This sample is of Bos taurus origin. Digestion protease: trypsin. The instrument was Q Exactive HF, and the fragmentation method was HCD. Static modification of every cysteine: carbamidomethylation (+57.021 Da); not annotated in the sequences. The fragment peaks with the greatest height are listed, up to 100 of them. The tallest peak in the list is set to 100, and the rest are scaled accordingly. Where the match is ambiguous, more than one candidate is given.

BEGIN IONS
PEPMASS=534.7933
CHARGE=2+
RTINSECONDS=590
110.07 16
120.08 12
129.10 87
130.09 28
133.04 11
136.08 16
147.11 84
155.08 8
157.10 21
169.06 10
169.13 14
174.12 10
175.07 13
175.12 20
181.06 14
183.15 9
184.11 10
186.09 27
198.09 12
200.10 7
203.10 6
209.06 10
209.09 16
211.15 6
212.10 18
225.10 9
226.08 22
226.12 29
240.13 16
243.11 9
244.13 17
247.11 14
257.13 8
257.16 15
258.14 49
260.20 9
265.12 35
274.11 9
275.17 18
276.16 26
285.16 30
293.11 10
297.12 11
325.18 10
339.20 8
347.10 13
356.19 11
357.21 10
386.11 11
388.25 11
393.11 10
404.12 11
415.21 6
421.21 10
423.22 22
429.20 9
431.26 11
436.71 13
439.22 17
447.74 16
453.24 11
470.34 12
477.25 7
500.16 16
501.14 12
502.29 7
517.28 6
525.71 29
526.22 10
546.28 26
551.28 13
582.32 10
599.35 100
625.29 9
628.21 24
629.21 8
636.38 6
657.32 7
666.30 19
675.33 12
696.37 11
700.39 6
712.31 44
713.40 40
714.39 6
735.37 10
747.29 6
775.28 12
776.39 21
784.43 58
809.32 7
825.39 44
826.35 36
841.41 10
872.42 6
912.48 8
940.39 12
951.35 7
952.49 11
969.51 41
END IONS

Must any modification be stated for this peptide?
None to report.

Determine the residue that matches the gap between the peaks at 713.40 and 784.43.
Between the peaks lies a gap of 71.03, matching alanine (A), for which the residue mass is 71.04.

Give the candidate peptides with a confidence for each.
VGQANPNLQK
Chance of being right: 99%

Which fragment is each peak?
129.10: a2; 130.09: y1-NH3; 147.11: y1; 157.10: b2; 257.13: int(GQA); 257.16: a3; 258.14: y2-NH3; 275.17: y2; 285.16: b3; 325.18: int(PNL); 356.19: b4; 388.25: y3; 453.24: int(PNLQ); 502.29: y4; 582.32: y5-NH3; 599.35: y5; 696.37: y6-NH3; 713.40: y6; 784.43: y7; 912.48: y8; 952.49: y9-NH3; 969.51: y9

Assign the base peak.
The ion observed at m/z 599.35 is y5. It represents the last 5 residues (PNLQK), charge 1+.

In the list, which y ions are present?
y1, y2, y3, y4, y5, y6, y7, y8 and y9.

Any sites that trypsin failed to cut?
No missed sites.